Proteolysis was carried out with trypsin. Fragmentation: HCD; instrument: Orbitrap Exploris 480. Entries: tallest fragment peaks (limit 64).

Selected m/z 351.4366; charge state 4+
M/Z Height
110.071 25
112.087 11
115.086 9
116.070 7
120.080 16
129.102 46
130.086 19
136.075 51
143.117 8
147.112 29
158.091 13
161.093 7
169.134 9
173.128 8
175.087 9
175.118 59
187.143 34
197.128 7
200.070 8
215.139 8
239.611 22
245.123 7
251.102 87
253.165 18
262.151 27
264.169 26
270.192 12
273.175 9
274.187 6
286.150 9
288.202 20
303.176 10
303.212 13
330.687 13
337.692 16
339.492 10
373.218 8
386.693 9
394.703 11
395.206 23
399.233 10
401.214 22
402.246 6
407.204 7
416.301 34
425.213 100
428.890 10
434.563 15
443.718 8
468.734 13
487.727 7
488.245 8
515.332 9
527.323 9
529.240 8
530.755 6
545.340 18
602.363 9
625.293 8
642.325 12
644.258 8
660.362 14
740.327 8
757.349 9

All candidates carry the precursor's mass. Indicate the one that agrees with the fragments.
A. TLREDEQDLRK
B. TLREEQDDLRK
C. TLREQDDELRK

C: TLREQDDELRK. Compare the matched b and y ions: 5 for A, 5 for B and 9 for C.

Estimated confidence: 99%
What each peak is:
mz,ion
112.09,imm R-NH3
129.10,y1-H2O
130.09,y1-NH3
147.11,y1
187.14,a2
197.13,b2-H2O
215.14,b2
264.17,y4-H2O 2+
273.18,y4 2+
303.21,y2
330.69,y5 2+
399.23,internal LRE
416.30,y3
434.56,y10 3+
443.72,y7-NH3 2+
527.32,y4-H2O
545.34,y4
660.36,y5